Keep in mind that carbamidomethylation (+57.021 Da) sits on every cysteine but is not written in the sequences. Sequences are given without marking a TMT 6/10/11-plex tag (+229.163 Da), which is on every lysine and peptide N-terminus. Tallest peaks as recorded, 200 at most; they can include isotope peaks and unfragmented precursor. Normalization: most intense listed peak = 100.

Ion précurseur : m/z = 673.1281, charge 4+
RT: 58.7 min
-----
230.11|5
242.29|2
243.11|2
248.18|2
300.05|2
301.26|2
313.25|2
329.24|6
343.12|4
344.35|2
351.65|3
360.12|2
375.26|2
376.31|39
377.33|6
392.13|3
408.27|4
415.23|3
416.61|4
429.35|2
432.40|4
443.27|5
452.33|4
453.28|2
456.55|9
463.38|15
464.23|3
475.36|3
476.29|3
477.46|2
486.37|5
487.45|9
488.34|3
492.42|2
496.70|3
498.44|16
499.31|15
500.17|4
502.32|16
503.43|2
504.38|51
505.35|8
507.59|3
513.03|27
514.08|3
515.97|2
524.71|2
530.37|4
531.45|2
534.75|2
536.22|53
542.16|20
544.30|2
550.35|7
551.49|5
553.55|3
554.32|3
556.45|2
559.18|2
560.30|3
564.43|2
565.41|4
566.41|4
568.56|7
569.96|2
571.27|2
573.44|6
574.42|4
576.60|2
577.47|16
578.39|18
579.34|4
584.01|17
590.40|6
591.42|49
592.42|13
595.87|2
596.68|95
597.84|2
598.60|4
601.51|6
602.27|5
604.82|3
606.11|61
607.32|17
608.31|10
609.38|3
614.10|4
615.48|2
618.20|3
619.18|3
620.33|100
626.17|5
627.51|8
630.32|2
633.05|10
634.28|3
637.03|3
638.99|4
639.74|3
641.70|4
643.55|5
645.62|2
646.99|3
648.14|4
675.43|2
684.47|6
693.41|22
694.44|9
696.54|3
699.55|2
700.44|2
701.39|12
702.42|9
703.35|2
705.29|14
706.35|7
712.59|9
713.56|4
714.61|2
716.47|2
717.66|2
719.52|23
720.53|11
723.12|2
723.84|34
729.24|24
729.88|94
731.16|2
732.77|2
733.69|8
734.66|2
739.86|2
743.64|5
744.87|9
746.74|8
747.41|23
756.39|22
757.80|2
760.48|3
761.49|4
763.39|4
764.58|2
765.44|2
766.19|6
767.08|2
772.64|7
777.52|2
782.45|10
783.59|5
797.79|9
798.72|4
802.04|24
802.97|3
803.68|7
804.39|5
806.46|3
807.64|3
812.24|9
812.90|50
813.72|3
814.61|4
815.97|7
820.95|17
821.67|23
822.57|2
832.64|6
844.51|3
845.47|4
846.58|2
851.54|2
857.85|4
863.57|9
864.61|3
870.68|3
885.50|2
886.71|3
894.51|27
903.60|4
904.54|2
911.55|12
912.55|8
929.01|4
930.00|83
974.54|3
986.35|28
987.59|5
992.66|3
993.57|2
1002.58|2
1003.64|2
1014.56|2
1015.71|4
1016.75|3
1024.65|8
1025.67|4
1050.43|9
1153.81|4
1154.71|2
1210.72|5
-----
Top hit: RTDGQPLPTVESIYALQSQK
Confidence in the match: 99%
PTMs: only the fixed ones | Elemental formula: C113[13C]8H199N29[15N]2O37 | Monoisotopic mass: 2688.4852 Da | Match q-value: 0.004 | Protein: Cation-transporting P-type ATPase N-terminal domain-containing protein (PECAL_6P04890, A0A8J2T1N8) | Organism: Pelagomonas calceolata | Neutral mass: 2688.483 Da
Fragment assignments:
ion	m/z
y1	376.31
y2	504.38
y3	591.42
y4	719.52
y5	832.64
b2	487.45
b11++	712.59
b12++	756.39
b13++	812.90
b15++	930.00
b16++	986.35
b17++	1050.43
y4-H2O	701.39
y1 13C	377.33
b2 13C	488.34
y2 13C	505.35
y3 13C	592.42
y4 13C	720.53

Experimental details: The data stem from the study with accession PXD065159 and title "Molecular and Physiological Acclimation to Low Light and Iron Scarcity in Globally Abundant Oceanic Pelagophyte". The sample derives from Pelagomonas calceolata. The digesting enzyme was trypsin. MS2 spectra: CID, acquired on LTQ Orbitrap Velos. Expect fragment mass errors of up to 0.5 m/z.